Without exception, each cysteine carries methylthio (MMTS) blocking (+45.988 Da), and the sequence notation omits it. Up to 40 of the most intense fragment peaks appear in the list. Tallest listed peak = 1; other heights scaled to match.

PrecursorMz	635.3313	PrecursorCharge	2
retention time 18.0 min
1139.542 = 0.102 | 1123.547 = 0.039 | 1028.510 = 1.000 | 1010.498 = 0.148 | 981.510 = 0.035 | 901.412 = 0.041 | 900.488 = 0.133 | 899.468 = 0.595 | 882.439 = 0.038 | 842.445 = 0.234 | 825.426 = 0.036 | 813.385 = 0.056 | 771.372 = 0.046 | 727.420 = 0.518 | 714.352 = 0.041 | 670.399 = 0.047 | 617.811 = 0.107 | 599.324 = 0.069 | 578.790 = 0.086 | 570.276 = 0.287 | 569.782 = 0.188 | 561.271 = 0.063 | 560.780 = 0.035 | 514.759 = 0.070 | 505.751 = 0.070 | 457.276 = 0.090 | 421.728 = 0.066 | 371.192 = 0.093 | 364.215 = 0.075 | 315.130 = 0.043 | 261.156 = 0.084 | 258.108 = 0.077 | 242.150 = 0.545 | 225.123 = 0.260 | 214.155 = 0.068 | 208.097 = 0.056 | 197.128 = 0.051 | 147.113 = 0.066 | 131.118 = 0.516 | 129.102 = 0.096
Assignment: LQEGN[Deamidated]GGRPVNK [99%]
Precursor error: +0.6 ppm; Intensity explained: 82%; Protein match: Elongation factor Ts, mitochondrial (EFTS, A0A176WAV9); Position in protein: 333-344; Organism: Marchantia polymorpha
Peaks accounted for:
147.113,y1
261.156,y2
457.276,y4
670.399,y6
727.420,y7
364.215,y7++
842.445,y8
421.728,y8++
899.468,y9
1028.510,y10
514.759,y10++
578.790,y11++
242.150,b2
371.192,b3
813.385,b8
1123.547,b11
129.102,y1-H2O
825.426,y8-NH3
882.439,y9-NH3
1010.498,y10-H2O
505.751,y10-H2O++
1139.542,y11-NH3
569.782,y11-H2O++
570.276,y11-NH3++
225.123,b2-NH3
214.155,a2
197.128,int. PV
258.108,int. QE
315.130,int. QEG

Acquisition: The biological source of the sample is Marchantia polymorpha. The protease here was trypsin. Instrument: Orbitrap Exploris 480; fragmentation: HCD.